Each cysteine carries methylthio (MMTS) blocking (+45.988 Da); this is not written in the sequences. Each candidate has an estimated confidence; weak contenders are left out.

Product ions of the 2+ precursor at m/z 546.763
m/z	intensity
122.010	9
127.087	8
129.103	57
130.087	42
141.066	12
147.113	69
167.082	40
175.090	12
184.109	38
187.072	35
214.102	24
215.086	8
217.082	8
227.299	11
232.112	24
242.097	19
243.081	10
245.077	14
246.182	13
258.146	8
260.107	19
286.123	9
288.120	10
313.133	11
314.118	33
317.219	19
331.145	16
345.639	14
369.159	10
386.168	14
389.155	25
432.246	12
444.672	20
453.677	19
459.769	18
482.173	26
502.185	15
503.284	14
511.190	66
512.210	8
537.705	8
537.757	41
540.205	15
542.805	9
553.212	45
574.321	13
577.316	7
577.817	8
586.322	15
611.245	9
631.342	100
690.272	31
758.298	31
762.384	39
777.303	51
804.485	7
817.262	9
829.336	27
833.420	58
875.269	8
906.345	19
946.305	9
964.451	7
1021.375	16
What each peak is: {"y(1)": 147.11, "y(2)": 246.18, "y(3)": 317.22, "y(4)": 432.25, "y(5)": 503.28, "y(6)": 574.32, "y(7)": 631.34, "y(8)": 762.38, "y(9)": 833.42, "b(2)": 260.11, "b(3)": 331.15, "y(1)-H2O": 129.10, "y(1)-NH3": 130.09, "b(2)-H2O": 242.10, "b(2)-NH3": 243.08, "b(3)-H2O": 313.13, "b(3)-NH3": 314.12, "b(5)-NH3": 502.19, "b(8)-H2O": 758.30, "b(9)-H2O": 829.34, "a(2)": 232.11, "prec-H2O(2+)": 537.76, "int. AD": 187.07}
Possible peptides:
1. QMAMGAADAVK, probability 0.99
PTMs: none; Matched intensity: 50%; Backbone bonds with an ion: 9 of 10; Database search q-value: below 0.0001; Precursor neutral mass: 1091.511 Da; Residues whose order the peaks leave open: Q1-M2

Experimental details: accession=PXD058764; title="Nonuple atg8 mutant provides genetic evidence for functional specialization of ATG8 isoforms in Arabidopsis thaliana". Sample species: Arabidopsis thaliana. The protease here was trypsin. Setup: Orbitrap Exploris 480, HCD.